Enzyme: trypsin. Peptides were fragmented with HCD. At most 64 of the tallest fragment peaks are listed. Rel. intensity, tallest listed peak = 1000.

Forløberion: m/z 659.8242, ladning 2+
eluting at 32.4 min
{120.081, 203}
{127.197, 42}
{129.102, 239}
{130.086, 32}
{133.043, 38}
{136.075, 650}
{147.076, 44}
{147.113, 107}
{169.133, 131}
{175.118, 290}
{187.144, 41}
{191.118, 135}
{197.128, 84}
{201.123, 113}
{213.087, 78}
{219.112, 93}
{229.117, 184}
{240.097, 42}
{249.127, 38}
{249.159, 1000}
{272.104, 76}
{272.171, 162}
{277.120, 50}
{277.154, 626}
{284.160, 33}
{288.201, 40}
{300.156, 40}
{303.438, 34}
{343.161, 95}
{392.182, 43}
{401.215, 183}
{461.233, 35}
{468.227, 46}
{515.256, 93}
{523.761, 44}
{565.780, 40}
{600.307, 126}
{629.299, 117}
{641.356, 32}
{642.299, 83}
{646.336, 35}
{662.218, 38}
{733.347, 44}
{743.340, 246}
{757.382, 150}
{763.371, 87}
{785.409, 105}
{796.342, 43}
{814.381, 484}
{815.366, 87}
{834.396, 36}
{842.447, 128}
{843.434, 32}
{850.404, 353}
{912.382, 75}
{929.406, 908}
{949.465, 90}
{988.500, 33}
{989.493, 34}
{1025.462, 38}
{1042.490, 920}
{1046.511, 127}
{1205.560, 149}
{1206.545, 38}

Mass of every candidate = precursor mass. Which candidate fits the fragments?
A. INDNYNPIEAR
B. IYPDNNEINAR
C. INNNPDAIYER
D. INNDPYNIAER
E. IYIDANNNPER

E, IYIDANNNPER.

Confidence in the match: very high
Peak identities: 136.075: immonium Y, 175.118: y1, 201.123: int. ID-CO, 229.117: int. ID, 249.159: a2, 277.154: b2, 300.156: int. IDA, 392.182: int. YID, 401.215: y3, 515.256: y4, 629.299: y5, 743.340: y6, 814.381: y7, 912.382: y8-NH3, 929.406: y8, 1025.462: y9-NH3, 1042.490: y9, 1205.560: y10